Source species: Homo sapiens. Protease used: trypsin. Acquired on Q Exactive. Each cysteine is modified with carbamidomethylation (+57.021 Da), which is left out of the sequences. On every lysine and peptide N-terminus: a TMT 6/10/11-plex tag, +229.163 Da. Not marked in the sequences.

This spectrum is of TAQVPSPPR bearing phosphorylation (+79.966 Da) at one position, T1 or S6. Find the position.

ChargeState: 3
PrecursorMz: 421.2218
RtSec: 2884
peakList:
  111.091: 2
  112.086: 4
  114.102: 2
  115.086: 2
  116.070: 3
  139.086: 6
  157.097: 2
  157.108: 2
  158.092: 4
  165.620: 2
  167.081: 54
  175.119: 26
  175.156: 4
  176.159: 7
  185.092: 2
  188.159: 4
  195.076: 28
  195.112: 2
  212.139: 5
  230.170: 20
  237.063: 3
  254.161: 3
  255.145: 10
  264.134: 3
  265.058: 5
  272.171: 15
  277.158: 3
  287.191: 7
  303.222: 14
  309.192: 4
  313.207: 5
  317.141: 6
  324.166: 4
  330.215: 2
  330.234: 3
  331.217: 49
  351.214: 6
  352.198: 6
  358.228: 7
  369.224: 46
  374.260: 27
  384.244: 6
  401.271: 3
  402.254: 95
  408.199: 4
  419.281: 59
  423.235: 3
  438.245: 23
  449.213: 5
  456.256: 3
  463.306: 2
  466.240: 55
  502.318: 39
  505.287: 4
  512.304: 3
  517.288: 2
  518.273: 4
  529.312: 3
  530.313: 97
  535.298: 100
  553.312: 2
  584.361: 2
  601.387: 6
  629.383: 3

The site is S6, that is, TAQVPS[+79.9663]PPR. The observation of b1 at 331.217, b2 at 402.254 and b3 at 530.313 is consistent with S6 and inconsistent with T1.

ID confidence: 0.99
Peak identities: 175.119 = y1 | 272.171 = y2 | 369.224 = y3 | 317.141 = y5²⁺ | 331.217 = b1 | 402.254 = b2 | 530.313 = b3 | 629.383 = b4 | 157.108 = y1-H2O | 158.092 = y1-NH3 | 254.161 = y2-H2O | 255.145 = y2-NH3 | 351.214 = y3-H2O | 352.198 = y3-NH3 | 438.245 = y4-H3PO4 | 535.298 = y5-H3PO4 | 384.244 = b2-H2O | 512.304 = b3-H2O | 303.222 = a1 | 374.260 = a2 | 502.318 = a3 | 601.387 = a4 | 195.112 = int(PP) | 237.063 = int(PS[+79.9663]-CO) | 265.058 = int(PS[+79.9663]) | 112.086 = imm R-NH3 | 230.170 = intact tag